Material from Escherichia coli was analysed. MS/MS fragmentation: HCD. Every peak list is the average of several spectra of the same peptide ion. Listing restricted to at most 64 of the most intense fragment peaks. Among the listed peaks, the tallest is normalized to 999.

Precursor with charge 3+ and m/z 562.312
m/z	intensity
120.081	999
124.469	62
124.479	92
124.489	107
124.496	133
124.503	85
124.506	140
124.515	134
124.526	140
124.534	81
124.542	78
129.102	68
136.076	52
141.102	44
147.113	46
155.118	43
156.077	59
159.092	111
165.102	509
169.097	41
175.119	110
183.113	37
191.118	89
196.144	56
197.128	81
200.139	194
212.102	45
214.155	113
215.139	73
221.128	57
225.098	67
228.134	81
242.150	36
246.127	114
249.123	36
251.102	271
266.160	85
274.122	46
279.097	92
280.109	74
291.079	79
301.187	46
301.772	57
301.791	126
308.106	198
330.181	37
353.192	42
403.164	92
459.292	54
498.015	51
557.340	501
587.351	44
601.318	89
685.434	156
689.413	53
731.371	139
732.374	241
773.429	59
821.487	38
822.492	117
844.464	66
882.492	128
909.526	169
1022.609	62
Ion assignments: 175.119 y1 +R, 557.340 y5, 685.434 y6 +K, 822.492 y7 +H, 909.526 y8 +S, 1022.609 y9 +L, 689.413 y12(2+) +LEL, 308.106 b2 +FC[Carbamidomethyl], 280.109 a2, 353.192 int SHK, 403.164 int C[Carbamidomethyl]LE, 120.081 immonium F
Peptide call: FC[Carbamidomethyl]LELLSHKPTAIR (confidence 99%)
Modifications: carbamidomethylation on C2
Chemical formula: C76H125N21O20S
Explained intensity: 35%
Bonds covered: 7 of 13